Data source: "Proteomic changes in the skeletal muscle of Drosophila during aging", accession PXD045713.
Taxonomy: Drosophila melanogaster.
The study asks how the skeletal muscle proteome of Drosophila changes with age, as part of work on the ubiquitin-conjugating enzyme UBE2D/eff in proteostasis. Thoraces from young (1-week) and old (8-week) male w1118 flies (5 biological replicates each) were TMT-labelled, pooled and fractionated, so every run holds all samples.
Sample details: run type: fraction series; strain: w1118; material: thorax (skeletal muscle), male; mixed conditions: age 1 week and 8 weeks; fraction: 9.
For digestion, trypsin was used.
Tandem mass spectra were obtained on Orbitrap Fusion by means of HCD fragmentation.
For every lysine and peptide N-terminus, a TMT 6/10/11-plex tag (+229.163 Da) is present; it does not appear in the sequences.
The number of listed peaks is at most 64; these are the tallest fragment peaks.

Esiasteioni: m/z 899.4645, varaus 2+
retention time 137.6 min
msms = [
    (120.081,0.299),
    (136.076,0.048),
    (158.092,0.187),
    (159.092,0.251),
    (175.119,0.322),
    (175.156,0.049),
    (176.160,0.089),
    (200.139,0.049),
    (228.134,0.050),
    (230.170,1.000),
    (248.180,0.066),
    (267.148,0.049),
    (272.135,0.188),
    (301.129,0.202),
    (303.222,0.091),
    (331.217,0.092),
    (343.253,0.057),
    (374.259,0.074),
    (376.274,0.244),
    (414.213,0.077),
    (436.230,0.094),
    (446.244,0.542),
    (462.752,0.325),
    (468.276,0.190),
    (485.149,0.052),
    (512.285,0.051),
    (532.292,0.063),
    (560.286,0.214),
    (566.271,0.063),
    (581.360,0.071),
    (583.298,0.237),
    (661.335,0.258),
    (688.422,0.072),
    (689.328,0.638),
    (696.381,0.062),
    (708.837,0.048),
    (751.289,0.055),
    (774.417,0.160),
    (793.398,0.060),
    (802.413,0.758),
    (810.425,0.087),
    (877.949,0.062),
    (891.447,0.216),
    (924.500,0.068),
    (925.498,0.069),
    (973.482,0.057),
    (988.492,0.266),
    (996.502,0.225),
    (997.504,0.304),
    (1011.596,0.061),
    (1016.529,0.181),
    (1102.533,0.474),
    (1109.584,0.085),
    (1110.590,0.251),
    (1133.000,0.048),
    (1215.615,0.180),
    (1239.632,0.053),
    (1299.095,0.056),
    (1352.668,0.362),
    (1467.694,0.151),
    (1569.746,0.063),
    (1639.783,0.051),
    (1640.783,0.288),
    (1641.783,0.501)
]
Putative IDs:
#1 TDNEIWNIFFGGR: 90%
Modifications: only the fixed ones | Formula: C80[13C]4H121N20[15N]O23 | Calculated monoisotopic mass: 1796.9049 Da | Cleavages seen: 10 of 12 | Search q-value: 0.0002 | Protein: V-type proton ATPase subunit a (Vha100-1, Q9XZ10) | Position in protein: 460-472 | Organism: Drosophila melanogaster | Neutral mass: 1796.914 Da | Residues whose order the peaks leave open: F10-G12
What each peak is:
whole tag 230.170
b5 802.413
b4 689.328
b2 446.244
b7 1102.533
y11 1352.668
y1 175.119
immonium F 120.081
b6 988.492
a4 661.335
immonium W 159.092
y5 583.298
y8 996.502
b3 560.286
int. WN 301.129
y3-17 272.135
y1-17 158.092
b8 1215.615
a5 774.417
y12 1467.694
y4 436.230
b1 331.217
a1 303.222
y7 810.425
y9 1109.584
int. IWN 414.213
a3 532.292
y5-17 566.271
y6 696.381
y7-17 793.398
int. NI 228.134
int. NI-28 200.139